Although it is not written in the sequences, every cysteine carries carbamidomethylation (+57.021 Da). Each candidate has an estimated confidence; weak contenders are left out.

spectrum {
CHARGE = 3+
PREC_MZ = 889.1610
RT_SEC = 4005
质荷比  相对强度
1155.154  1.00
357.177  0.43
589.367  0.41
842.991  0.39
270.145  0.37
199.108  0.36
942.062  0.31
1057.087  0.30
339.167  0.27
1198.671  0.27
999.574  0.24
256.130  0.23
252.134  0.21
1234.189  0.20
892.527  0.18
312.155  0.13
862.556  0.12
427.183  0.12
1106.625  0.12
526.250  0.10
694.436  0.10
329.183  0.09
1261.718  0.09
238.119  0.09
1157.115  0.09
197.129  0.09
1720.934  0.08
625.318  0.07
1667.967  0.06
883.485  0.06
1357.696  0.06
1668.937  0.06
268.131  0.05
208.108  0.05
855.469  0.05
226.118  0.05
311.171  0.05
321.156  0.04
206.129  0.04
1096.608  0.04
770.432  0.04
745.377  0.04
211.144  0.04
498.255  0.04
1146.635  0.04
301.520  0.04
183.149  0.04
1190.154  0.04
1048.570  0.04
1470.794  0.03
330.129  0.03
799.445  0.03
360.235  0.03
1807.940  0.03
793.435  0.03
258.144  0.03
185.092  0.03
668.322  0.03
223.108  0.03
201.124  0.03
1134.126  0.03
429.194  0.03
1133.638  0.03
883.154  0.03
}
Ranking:
* TPASPVDDVVPAVRPITVFDLLTSR [0.90]
Chemical formula: C120H197N31O37
Theoretical neutral mass: 2664.4487 Da
Precursor mass error: +4.7 ppm
Matched intensity: 82%
Cleavages seen: 11 of 24
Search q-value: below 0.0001
Observed mass: 2664.461 Da
Ion assignments:
int PI-CO: 183.149
int SP: 185.092
int PV: 197.129
b2: 199.108
int TV: 201.124
int PI: 211.144
int PAS-H2O: 238.119
b3-H2O: 252.134
int PAS: 256.130
b3: 270.145
int PVD: 312.155
a4: 329.183
int VDD: 330.129
b4-H2O: 339.167
b4: 357.177
int PVDD: 427.183
int PVDDV: 526.250
y5: 589.367
int PVDDVV: 625.318
b7: 668.322
y22^3+: 799.445
y15^2+: 842.991
precursor-H2O^3+: 883.154
precursor-NH3^3+: 883.485
y16^2+: 892.527
y17^2+: 942.062
y18^2+: 999.574
y19-NH3^2+: 1048.570
y19^2+: 1057.087
y20^2+: 1106.625
y21^2+: 1155.154
y22-NH3^2+: 1190.154
y22^2+: 1198.671
y23^2+: 1234.189
y11: 1261.718

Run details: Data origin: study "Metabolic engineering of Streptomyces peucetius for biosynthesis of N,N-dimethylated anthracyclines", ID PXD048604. Derived from Streptomyces peucetius subsp. caesius. The peptides come from proteins digested with trypsin. The spectra come from Q Exactive HF, and fragmentation was by HCD.